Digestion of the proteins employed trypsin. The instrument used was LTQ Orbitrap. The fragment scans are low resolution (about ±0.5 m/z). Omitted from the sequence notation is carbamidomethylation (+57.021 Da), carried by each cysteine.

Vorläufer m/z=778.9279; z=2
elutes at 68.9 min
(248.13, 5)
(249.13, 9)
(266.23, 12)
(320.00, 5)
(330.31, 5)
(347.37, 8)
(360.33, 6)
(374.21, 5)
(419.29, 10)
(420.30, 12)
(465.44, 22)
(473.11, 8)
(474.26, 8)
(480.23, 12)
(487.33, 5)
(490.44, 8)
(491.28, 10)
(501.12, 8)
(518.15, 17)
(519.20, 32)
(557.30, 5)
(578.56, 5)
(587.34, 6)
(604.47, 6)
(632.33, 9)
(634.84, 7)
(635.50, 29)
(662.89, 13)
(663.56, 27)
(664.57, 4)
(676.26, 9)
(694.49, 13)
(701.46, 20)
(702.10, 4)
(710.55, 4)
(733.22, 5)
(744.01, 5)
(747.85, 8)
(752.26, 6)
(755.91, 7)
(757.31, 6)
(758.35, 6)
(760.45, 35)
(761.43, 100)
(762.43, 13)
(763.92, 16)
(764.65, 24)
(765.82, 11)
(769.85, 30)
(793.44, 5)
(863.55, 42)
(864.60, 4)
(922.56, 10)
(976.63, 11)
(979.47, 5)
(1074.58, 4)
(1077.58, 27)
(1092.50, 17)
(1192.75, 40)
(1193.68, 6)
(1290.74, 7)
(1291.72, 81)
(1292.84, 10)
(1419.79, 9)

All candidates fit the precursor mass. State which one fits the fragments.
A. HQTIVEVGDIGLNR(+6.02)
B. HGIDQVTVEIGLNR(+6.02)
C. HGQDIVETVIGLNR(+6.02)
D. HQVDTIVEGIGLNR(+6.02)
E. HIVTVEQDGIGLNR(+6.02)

Answer: D
Matched ions (b and y): 13 for A, 8 for B, 8 for C, 20 for D and 11 for E.

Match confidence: confident
Annotation: y(4) 465.44, y(5) 578.56, y(6) 635.50, y(7) 764.65, y(8) 863.55, y(9) 976.63, y(10) 1077.58, y(11) 1192.75, y(12) 1291.72, y(13) 1419.79, y(13) 2+ 710.55, b(2) 266.23, b(4) 480.23, b(6) 694.49, b(7) 793.44, b(8) 922.56, b(9) 979.47, b(9) 2+ 490.44, b(10) 1092.50, y(13)-H2O 2+ 701.46, b(2)-H2O 248.13, b(2)-NH3 249.13, b(3)-H2O 347.37, b(6)-H2O 676.26, b(10)-H2O 1074.58, parent-H2O 2+ 769.85, y(7) M+1 765.82, y(8) M+1 864.60, y(11) M+1 1193.68, y(12) M+1 1292.84